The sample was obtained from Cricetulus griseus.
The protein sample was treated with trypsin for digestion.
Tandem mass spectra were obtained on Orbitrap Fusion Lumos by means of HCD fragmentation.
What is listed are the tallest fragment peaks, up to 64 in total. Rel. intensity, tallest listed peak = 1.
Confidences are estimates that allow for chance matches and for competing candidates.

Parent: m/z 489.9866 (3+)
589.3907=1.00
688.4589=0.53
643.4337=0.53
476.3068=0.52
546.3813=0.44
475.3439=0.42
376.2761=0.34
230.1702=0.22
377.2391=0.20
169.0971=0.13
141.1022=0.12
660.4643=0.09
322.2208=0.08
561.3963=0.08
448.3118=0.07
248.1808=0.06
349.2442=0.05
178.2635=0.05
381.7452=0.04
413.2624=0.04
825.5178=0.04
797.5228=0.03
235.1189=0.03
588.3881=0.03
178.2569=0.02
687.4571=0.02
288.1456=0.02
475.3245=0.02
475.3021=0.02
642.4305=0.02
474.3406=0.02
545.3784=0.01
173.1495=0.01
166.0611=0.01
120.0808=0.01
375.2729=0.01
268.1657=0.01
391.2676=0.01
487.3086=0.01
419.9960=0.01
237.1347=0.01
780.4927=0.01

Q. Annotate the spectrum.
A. [(120.0808, "imm(F)"), (141.1022, "internal PA-CO"), (169.0971, "internal PA"), (230.1702, "cleaved tag"), (235.1189, "internal HP"), (237.1347, "internal VH"), (268.1657, "internal PAV"), (322.2208, "y4²⁺"), (349.2442, "a1"), (376.2761, "y1"), (377.2391, "b1"), (413.2624, "b5²⁺"), (448.3118, "a2"), (475.3439, "y2"), (476.3068, "b2"), (546.3813, "y3"), (561.3963, "a3"), (589.3907, "b3"), (643.4337, "y4"), (660.4643, "a4"), (688.4589, "b4"), (780.4927, "y5"), (797.5228, "a5"), (825.5178, "b5")]

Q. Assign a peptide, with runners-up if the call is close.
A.
  (+229.16)-FVLVHPAVK(+229.16) - 99%